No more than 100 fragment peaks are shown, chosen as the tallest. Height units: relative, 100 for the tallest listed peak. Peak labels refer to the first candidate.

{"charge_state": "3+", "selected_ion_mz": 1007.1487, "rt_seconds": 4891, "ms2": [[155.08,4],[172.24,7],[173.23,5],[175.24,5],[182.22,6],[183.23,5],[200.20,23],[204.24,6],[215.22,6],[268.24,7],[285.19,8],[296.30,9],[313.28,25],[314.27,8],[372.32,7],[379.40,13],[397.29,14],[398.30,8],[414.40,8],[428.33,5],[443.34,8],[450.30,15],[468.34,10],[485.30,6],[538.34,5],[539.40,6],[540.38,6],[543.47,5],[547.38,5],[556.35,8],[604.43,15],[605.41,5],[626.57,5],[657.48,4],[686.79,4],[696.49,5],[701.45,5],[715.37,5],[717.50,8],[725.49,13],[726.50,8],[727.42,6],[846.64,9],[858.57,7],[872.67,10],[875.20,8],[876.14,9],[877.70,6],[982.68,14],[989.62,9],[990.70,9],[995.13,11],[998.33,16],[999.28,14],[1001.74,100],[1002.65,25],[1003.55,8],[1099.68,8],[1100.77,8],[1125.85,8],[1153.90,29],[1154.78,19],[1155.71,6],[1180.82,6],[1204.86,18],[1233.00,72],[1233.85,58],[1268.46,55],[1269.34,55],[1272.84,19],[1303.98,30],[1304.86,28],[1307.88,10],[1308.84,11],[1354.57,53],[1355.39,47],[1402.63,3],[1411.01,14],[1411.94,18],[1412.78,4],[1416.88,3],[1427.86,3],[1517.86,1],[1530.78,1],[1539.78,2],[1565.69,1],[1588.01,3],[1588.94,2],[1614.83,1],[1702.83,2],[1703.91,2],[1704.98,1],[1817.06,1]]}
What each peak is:
mz,ion
204.24,y2 +GK
547.38,y5 +SQQ
604.43,y6 +G
717.50,y7 +I
846.64,y8 +E
1588.01,y14
1702.83,y15 +D
1153.90,y21^2
1233.00,y23^2 +GT
1268.46,y24^2 +A
1303.98,y25^2 +A
1354.57,y26^2 +T
1411.01,y27^2 +I
200.20,b2 +QA
313.28,b3 +I
414.40,b4 +T
485.30,b5 +A
556.35,b6 +A
443.34,y4-NH3
182.22,b2-H2O
296.30,b3-NH3
397.29,b4-NH3
468.34,b5-NH3
538.34,b6-H2O
539.40,b6-NH3
696.49,b8-H2O
1614.83,b17-H2O
172.24,a2
285.19,a3
605.41,y6 iso1
1588.94,y14 iso1
1703.91,y15 iso1
Proposed sequence: QAITAAGTGC(+57.02)MAALDAEHYLQEIGSQQGK [0.99]
Modifications: carbamidomethylation on C10 | Elemental formula: C126H203N37O45S2 | Precursor error: +2.2 ppm | Backbone bonds with an ion: 13 of 28 | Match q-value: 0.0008 | Neutral mass: 3018.424 Da

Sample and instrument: Sampled organism(s): Arabidopsis thaliana. Sample details: material: seedlings; time: 10 days old. Proteolytic enzyme: trypsin. Acquisition instrument: Orbitrap Fusion. Fragments were measured at unit resolution, so match them within 0.5 m/z.